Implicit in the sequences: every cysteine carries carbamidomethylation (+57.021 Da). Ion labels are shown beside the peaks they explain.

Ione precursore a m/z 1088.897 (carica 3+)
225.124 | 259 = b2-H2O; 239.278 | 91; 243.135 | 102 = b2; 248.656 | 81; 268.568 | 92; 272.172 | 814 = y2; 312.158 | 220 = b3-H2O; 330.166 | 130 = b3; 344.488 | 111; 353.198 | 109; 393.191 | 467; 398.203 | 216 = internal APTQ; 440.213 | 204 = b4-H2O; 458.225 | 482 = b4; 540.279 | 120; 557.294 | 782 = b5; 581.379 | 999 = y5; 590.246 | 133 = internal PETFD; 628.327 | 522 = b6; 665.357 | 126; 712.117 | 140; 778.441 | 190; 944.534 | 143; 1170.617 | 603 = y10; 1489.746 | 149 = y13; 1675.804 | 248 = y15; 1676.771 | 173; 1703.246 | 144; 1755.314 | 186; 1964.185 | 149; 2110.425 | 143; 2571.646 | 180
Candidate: [Acetyl]-SLSQVAAPTQAPAVLIADGFDPETFDPLVPR
Match confidence: 0.90
Calculated mass: 3263.6714 Da
Explained intensity: 69%
Measured neutral mass: 3263.669 Da

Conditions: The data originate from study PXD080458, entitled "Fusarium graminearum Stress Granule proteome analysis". The sample material stems from Fusarium graminearum. Conditions of this sample: extract: stress granule-enriched fraction. enzyme=trypsin. Data acquired on Q Exactive.